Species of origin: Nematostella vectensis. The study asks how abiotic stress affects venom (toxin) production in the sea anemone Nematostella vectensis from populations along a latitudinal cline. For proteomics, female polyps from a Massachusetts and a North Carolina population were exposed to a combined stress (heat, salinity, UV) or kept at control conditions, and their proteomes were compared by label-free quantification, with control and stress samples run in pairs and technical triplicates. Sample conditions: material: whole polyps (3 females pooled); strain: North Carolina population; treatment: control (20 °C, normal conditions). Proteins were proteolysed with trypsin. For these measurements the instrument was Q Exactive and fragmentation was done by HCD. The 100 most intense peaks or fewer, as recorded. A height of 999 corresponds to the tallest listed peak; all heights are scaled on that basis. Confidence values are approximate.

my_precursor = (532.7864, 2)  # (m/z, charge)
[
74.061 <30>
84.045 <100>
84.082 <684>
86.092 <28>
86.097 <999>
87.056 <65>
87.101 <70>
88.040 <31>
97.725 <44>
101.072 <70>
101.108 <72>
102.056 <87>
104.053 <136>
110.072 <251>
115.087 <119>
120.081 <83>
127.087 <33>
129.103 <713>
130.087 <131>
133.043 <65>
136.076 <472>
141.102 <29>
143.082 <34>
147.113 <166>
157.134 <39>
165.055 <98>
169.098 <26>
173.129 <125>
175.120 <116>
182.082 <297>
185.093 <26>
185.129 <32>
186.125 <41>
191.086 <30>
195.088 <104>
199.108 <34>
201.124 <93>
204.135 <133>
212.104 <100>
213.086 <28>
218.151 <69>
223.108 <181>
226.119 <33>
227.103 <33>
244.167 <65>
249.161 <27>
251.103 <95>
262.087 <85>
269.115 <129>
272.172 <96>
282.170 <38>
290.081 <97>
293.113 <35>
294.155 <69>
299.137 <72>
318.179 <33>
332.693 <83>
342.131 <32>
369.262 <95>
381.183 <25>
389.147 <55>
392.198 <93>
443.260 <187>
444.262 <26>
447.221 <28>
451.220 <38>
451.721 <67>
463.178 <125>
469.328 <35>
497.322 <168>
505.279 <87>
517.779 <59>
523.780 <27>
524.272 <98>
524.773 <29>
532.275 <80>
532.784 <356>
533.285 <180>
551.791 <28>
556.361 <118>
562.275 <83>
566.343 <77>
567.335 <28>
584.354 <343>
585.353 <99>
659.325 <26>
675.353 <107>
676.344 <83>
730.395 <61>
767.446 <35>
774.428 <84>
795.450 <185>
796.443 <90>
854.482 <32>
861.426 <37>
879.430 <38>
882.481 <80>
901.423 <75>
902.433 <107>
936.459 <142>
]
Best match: KGC[+57.0215]TILGMGK 0.85
Modified residues: carbamidomethylation on C3
Error: +6.0 ppm
Intensity explained: 41%
Bonds covered: 7 of 9
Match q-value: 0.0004
Observed mass: 1063.558 Da
Termini: one end was not made by the enzyme
Peak annotations: immonium T at 74.06 | immonium K-17 at 84.08 | immonium L/I at 86.10 | immonium L/I iso1 at 87.10 | a1 at 101.11 | immonium M at 104.05 | y1-18 at 129.10 | y1-17 at 130.09 | immonium C(cam) at 133.04 | y1 at 147.11 | b2-17 at 169.10 | b2 at 186.13 | y2 at 204.14 | y4 at 392.20 | b9-17^2 at 451.22 | y5 at 505.28 | precursor-18^2 at 523.78 | precursor-17^2 at 524.27 | precursor-17^2 iso1 at 524.77 | precursor^2 at 532.78 | precursor^2 iso1 at 533.29 | b7 at 730.40 | b8 at 861.43 | y8 at 879.43 | b9-17 at 901.42 | y9 at 936.46